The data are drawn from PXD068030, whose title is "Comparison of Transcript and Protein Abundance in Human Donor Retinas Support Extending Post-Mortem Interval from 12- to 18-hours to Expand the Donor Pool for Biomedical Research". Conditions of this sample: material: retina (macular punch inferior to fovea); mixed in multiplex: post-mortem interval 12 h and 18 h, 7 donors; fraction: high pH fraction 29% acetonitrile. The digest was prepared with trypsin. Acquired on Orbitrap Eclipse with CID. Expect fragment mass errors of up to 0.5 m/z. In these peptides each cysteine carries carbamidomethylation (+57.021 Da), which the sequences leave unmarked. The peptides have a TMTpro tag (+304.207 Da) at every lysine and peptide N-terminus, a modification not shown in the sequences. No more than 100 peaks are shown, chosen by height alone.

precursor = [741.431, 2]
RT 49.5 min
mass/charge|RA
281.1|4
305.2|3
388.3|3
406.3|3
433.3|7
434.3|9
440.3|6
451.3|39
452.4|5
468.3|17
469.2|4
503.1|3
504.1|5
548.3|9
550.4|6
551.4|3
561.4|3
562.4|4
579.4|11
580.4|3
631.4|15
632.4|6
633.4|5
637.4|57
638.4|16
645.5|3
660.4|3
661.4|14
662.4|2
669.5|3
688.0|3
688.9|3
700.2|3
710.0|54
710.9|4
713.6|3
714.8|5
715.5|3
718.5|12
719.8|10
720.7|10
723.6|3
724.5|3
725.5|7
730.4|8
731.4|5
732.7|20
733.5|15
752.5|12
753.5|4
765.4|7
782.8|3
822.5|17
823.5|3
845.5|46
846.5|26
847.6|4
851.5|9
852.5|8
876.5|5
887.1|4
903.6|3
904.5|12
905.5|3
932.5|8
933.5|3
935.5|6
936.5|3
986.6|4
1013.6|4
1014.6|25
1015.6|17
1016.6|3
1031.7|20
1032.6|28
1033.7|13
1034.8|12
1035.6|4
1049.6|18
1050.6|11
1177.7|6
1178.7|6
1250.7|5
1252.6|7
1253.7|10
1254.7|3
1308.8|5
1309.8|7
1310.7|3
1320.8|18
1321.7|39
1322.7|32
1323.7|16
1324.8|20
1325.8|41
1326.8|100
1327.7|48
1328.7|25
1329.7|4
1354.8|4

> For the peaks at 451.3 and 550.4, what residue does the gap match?
The match is valine (V): gap 99.1, residue mass 99.1.

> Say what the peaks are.
m/z 451.3: y1
m/z 550.4: y2
m/z 637.4: y3
m/z 752.5: y4
m/z 851.5: y5
m/z 1014.6: y6
m/z 468.3: b1
m/z 631.4: b2
m/z 730.4: b3
m/z 845.5: b4
m/z 932.5: b5
m/z 1031.7: b6
m/z 434.3: y1-NH3
m/z 1013.6: b6-H2O
m/z 440.3: a1
m/z 904.5: a5
m/z 732.7: precursor-H2O++
m/z 452.4: y1 isotope
m/z 469.2: b1 isotope
m/z 551.4: y2 isotope
m/z 632.4: b2 isotope
m/z 638.4: y3 isotope
m/z 731.4: b3 isotope
m/z 753.5: y4 isotope
m/z 846.5: b4 isotope
m/z 933.5: b5 isotope
m/z 1015.6: y6 isotope

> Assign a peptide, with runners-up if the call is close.
YYVDSVK (prob. 99%)

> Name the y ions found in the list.
y1, y2, y3, y4, y5 and y6.